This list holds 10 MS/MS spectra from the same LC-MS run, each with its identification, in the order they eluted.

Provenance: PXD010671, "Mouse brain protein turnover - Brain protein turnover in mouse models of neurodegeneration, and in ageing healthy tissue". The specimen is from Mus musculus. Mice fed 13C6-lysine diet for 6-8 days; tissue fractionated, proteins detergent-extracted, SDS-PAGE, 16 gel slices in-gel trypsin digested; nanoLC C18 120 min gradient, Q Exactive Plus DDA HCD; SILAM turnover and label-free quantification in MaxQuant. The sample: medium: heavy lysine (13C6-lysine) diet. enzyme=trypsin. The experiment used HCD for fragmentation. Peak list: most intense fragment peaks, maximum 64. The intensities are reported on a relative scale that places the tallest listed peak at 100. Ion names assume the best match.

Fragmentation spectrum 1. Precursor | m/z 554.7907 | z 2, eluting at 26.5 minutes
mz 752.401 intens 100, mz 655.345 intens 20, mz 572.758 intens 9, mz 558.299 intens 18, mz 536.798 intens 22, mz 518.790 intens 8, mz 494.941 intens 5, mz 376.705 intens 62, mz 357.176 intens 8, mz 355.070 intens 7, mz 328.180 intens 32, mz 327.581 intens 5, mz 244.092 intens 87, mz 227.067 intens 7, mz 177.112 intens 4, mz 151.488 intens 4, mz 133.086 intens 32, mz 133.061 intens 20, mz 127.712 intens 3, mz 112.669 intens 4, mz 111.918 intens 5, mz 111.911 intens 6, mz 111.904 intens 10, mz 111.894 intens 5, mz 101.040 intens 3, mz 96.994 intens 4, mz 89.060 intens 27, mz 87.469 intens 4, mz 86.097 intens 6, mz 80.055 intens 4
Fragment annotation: imm L/I at 86.097, b2-NH3 at 227.067, b2 at 244.092, y6++ at 328.180, b3 at 357.176, y7++ at 376.705, y5 at 558.299, y6 at 655.345, y7 at 752.401
Potential peptides:
1. DQLPPPQTGR, 90%

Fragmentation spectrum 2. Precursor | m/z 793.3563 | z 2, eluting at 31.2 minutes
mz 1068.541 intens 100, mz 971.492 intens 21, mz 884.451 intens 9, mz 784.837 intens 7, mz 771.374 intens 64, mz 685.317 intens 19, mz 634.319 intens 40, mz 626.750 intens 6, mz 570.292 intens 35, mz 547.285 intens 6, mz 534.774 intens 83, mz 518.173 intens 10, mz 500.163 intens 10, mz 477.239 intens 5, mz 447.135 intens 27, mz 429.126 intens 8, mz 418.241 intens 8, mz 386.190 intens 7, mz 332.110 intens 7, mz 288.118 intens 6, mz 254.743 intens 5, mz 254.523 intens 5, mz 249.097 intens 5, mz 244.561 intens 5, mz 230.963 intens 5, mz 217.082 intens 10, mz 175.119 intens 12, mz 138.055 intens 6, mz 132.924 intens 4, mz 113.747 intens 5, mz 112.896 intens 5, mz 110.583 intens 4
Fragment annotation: y1 at 175.119, b2 at 217.082, b3 at 332.110, y7++ at 386.190, y4 at 418.241, b4-H2O at 429.126, b4 at 447.135, y9-H2O++ at 477.239, b5-H2O at 500.163, b5 at 518.173, y10++ at 534.774, y5 at 547.285, y11++ at 570.292, y6 at 634.319, y13++ at 685.317, y7 at 771.374, parent-NH3++ at 784.837, y8 at 884.451, y9 at 971.492, y10 at 1068.541
Potential peptides:
1. TDDDAPSLHSETAAR, 99%

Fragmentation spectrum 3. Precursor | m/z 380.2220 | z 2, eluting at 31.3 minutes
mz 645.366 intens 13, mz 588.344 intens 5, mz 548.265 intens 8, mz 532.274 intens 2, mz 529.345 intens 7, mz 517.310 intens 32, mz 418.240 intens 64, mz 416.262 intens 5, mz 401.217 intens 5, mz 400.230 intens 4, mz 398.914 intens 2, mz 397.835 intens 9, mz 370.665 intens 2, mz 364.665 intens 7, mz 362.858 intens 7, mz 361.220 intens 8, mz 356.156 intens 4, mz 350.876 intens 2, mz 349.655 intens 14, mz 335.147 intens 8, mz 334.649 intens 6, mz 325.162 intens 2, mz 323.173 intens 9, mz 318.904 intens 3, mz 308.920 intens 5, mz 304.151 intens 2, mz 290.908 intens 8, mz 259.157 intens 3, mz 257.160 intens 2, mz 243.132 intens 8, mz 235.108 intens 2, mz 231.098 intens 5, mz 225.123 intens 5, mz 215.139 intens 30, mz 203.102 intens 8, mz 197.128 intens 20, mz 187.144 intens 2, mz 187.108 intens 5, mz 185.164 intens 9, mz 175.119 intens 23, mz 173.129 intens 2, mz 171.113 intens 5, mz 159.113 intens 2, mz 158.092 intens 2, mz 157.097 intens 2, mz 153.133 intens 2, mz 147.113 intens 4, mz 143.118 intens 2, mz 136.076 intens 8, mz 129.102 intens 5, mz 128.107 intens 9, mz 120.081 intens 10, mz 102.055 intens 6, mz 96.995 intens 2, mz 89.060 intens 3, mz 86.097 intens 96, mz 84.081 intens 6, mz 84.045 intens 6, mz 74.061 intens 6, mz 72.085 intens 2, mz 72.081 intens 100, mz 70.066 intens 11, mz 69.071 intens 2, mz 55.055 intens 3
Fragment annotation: imm V at 72.081, imm E-H2O at 84.045, imm L/I at 86.097, a1 at 102.055, internal VG-CO at 129.102, internal VG at 157.097, y1-NH3 at 158.092, internal SV-CO at 159.113, y1 at 175.119, internal SV at 187.108, a2 at 215.139, b2-H2O at 225.123, b2 at 243.132, y2-NH3 at 257.160, y5++ at 259.157, y3 at 361.220, y4-H2O at 400.230, y4-NH3 at 401.217, y4 at 418.240, y5 at 517.310
Potential peptides:
1. ELVGSVR, 90%

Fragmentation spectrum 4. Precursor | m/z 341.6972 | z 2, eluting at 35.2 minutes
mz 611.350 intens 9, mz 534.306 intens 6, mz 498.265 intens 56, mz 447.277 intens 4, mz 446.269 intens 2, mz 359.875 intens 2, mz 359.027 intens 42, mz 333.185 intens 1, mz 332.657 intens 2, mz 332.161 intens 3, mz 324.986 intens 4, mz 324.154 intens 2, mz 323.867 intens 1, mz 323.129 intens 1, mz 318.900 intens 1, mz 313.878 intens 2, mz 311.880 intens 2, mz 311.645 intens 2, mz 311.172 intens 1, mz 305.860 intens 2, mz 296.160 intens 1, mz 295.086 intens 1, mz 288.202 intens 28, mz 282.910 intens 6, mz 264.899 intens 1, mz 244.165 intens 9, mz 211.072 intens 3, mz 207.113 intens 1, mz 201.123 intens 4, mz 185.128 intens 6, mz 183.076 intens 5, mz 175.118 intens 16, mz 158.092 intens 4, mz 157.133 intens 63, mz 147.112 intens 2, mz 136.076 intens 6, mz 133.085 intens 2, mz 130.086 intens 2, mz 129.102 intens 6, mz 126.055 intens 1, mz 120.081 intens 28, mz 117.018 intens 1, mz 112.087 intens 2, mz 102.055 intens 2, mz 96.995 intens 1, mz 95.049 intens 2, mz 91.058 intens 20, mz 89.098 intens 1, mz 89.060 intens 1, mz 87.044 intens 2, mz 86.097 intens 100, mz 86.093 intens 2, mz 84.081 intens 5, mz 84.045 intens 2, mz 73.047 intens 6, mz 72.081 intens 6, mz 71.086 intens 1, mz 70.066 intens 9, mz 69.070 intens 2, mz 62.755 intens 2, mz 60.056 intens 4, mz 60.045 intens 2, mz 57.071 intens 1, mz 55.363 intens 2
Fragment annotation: imm P at 70.066, imm Q-NH3 at 84.045, imm K-NH3 at 84.081, y1-H2O at 129.102, y1-NH3 at 130.086, y1 at 147.112, y2 at 244.165, b4 at 311.172, parent-NH3++ at 333.185, y6 at 611.350
Potential peptides:
1. AAPAQPK, 90%

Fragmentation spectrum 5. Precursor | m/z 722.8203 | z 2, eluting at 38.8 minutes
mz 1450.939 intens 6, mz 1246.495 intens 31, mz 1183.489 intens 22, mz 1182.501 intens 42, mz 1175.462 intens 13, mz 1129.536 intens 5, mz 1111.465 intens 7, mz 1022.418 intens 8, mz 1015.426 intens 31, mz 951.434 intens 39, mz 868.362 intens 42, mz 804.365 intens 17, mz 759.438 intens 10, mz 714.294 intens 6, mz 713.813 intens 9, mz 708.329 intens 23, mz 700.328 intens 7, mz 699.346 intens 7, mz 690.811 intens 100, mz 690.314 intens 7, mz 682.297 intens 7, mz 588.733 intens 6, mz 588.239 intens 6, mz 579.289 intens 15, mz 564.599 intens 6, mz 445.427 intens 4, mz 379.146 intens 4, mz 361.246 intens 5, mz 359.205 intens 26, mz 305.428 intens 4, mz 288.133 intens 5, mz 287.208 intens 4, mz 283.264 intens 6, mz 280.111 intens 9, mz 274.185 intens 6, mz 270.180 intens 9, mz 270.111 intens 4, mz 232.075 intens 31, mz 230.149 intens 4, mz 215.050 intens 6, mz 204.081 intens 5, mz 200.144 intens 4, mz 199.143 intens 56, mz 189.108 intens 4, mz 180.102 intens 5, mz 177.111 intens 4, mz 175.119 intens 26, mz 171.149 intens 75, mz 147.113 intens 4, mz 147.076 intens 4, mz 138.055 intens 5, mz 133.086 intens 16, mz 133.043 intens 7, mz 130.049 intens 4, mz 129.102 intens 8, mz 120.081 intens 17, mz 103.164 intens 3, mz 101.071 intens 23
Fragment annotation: imm F at 120.081, imm C(cam) at 133.043, a2 at 171.149, y1 at 175.119, b2 at 199.143, internal AC[+57.0215]-CO at 204.081, internal AC[+57.0215] at 232.075, b3 at 270.180, y2 at 274.185, y5 at 579.289, y9++ at 588.239, y6-H2O at 690.314, y6 at 708.329, parent-H2O++ at 713.813, y7-CH4SO at 804.365, y7 at 868.362, y8-CH4SO at 951.434, y8 at 1015.426, y9-CH4SO at 1111.465, y9 at 1175.462, y10-CH4SO at 1182.501, y10 at 1246.495
Potential peptides:
1. VVAC[+57.0215]FC[+57.0215]EGM[+15.9949]TVR, 99%

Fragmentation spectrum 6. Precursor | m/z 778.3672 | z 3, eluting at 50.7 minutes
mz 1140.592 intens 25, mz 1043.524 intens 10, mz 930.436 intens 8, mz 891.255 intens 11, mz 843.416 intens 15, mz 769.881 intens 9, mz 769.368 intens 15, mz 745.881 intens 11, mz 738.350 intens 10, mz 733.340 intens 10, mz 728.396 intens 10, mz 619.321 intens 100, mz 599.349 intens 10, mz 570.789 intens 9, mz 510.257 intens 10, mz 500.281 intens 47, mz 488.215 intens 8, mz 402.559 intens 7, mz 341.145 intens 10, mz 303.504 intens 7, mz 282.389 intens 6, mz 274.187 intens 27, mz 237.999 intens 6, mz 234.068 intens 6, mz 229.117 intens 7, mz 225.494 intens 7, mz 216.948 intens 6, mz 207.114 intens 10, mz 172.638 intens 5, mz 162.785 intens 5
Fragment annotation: a2 at 207.114, internal LD at 229.117, y2 at 274.187, internal PDQ at 341.145, internal FPDQ at 488.215, y4 at 500.281, internal PPSLD at 510.257, y10++ at 570.789, y5 at 599.349, y11++ at 619.321, y6 at 728.396, y7 at 843.416, y9 at 1043.524, y10 at 1140.592
Potential peptides:
1. SFPDQFSTGEPPSLDEVPEVR, 90%

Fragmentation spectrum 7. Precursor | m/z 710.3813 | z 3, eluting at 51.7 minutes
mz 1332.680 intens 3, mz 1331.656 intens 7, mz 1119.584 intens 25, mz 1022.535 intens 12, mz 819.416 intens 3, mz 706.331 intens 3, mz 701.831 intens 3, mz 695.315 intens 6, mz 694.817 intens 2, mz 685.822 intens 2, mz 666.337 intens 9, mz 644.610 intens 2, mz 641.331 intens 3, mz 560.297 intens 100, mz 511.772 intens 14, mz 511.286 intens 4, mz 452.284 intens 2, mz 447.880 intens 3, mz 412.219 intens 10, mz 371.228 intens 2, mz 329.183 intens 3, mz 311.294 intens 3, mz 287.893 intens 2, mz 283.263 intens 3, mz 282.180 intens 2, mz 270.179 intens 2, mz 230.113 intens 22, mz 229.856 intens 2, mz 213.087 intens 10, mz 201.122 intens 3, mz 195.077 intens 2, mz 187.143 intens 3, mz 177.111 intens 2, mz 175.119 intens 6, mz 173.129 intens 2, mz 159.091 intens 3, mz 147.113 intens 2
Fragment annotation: internal VT-CO at 173.129, y1 at 175.119, internal VT at 201.122, b2-NH3 at 213.087, b2 at 230.113, internal VLG at 270.179, b3 at 329.183, internal TVLG at 371.228, b4-H2O at 412.219, b5-H2O at 511.286, y9++ at 511.772, y10++ at 560.297, y5 at 641.331, y12++ at 666.337, y9 at 1022.535, y10 at 1119.584, y12 at 1331.656
Potential peptides:
1. TQVTVLGVPDPPGNLHLSER, 90%

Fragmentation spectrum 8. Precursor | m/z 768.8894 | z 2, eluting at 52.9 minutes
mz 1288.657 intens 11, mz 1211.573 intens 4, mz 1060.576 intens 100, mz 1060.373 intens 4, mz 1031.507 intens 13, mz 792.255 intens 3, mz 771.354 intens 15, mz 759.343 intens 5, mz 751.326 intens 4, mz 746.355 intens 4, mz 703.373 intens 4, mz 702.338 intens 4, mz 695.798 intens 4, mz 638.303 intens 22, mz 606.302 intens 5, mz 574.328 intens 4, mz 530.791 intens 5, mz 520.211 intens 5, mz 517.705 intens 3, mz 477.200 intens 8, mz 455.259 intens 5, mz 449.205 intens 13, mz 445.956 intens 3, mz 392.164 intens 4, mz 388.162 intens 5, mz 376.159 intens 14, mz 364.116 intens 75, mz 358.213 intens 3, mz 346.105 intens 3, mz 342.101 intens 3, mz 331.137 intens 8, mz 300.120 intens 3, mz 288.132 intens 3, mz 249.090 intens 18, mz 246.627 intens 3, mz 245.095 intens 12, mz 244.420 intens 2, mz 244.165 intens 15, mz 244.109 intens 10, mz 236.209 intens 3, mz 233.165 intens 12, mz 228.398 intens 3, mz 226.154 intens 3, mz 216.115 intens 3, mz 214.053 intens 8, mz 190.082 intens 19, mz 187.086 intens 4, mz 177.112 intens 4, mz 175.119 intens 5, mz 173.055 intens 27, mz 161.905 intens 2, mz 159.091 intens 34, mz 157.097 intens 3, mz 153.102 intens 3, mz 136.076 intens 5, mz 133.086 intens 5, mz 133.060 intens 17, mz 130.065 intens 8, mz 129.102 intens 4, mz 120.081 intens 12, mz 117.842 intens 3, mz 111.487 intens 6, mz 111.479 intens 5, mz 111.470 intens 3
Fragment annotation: imm F at 120.081, y1 at 175.119, b2 at 249.090, b3-CH4SO at 300.120, b3-H2O at 346.105, internal LPF at 358.213, b3 at 364.116, a4 at 449.205, b4 at 477.200, y9++ at 530.791, y5 at 574.328, y6 at 703.373, y9 at 1060.576
Potential peptides:
1. TM[+15.9949]DLPFLETNALR, 99%

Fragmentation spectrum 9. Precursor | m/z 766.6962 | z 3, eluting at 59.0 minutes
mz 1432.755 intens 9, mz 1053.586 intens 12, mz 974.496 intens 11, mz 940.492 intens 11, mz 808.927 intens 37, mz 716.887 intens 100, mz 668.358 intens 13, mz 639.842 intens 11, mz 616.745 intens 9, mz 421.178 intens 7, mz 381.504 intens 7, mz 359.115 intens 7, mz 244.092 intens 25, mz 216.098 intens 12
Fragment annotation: a2 at 216.098, b2 at 244.092, b3 at 359.115, y11++ at 639.842, y12++ at 668.358, y13++ at 716.887, y15++ at 808.927, y7 at 940.492, y8 at 1053.586, y13 at 1432.755
Potential peptides:
1. NEDC[+57.0215]YPSPGPGALHWELLSR, 90%

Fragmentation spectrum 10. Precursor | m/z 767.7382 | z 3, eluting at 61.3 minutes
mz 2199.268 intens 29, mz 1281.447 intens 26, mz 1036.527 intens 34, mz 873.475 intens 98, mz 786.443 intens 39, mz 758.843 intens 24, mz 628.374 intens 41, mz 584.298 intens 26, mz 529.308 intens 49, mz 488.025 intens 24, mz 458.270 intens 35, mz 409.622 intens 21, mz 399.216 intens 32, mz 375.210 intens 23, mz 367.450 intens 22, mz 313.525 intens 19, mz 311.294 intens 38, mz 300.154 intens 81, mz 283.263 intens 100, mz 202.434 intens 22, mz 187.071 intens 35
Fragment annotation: b2 at 187.071, b3 at 300.154, y4 at 458.270, y5 at 529.308, b6 at 584.298, y6 at 628.374, y8 at 786.443, y9 at 873.475
Potential peptides:
1. DALVNAVVDPLSAYSSAVASVPR, 90%